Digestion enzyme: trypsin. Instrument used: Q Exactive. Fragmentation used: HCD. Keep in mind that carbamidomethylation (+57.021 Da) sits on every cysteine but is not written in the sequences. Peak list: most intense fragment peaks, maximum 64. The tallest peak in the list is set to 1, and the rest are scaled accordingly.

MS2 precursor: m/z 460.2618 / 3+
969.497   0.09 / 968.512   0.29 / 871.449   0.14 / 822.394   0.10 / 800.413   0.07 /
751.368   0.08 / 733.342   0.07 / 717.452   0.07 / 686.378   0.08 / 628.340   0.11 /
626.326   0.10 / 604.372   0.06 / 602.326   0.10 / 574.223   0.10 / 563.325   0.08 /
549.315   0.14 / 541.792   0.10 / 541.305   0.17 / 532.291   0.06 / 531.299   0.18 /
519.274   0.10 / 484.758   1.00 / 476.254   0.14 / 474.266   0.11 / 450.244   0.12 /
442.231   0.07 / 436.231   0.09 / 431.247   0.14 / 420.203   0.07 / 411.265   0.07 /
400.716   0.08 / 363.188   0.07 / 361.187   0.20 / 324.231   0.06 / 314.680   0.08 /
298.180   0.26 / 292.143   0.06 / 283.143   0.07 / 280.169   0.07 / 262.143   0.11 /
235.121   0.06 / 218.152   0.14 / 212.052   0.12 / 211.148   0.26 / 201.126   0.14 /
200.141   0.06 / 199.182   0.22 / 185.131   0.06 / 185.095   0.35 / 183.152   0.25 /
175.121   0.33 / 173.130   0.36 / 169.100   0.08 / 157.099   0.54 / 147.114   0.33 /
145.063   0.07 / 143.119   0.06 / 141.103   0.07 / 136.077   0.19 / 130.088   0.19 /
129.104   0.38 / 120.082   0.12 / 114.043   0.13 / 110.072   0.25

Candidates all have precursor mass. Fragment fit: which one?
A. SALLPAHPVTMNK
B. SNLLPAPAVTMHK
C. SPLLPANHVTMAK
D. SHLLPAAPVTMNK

Answer: C (SPLLPANHVTMAK). Matching b and y ions: 1 for A, 3 for B, 15 for C and 1 for D.

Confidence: 99%
Assigned peaks: {"484.758": "y9^2+", "157.099": "a2", "129.104": "y1-H2O", "185.095": "b2", "147.114": "y1", "968.512": "y9", "211.148": "PL internal", "298.180": "b3", "183.152": "PL-CO internal", "110.072": "Imm-H", "130.088": "y1-NH3", "531.299": "y5-H2O", "541.305": "y10^2+", "871.449": "y8", "431.247": "y12^3+", "549.315": "y5", "201.126": "y2-NH3", "218.152": "y2", "450.244": "y4", "519.274": "PANHV internal", "436.231": "y8^2+", "169.100": "PA internal", "400.716": "y7^2+", "686.378": "y6", "280.169": "b3-H2O", "141.103": "PA-CO internal", "411.265": "b4", "800.413": "y7", "283.143": "PAN internal", "420.203": "PANH internal", "324.231": "PLL internal", "532.291": "y10-H2O^2+", "200.141": "y2-H2O"}